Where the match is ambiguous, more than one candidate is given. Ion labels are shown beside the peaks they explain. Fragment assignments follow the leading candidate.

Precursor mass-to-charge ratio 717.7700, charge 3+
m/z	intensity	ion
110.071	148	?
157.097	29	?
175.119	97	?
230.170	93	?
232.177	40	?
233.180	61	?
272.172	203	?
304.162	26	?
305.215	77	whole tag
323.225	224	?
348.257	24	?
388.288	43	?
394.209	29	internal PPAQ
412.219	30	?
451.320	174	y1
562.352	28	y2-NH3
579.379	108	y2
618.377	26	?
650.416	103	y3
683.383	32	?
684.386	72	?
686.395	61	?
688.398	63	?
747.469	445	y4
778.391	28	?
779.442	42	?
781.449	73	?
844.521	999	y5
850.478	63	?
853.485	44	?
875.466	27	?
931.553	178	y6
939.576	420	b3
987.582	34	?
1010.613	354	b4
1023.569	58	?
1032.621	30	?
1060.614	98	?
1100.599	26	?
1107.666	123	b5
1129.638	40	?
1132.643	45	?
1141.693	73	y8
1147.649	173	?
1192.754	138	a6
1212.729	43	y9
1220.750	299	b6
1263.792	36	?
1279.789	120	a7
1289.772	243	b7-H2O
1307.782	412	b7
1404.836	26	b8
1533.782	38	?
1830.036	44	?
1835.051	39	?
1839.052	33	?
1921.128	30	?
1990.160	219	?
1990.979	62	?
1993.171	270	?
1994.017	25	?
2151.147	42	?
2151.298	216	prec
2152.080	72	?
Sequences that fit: {"[+304.2071]-SK[+304.2071]DAPLSPPAQK[+304.2071]": 0.99}
Mods: a TMTpro tag on the N-terminus, a TMTpro tag on K2 and a TMTpro tag on K12
Elemental formula: C78[13C]21H166N18[15N]6O27
Mass error: +0.0 ppm
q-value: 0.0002
Protein: Rho GTPase activating protein 25 (Arhgap25, A0A8I6A5M6)
Position in protein: 359-370
Protein's organism: Rattus norvegicus
Residues whose order the peaks leave open: S1-D3

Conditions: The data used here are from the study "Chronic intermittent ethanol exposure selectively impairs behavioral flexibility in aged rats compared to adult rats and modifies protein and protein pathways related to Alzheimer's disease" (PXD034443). Taxonomy: Rattus norvegicus. Sample details: material: hippocampus; time: aged (70 weeks old at start); tmt mix: ethanol gavage and water gavage rats; fraction: 11. The enzyme used for digestion was trypsin. The instrument used was Q Exactive HF.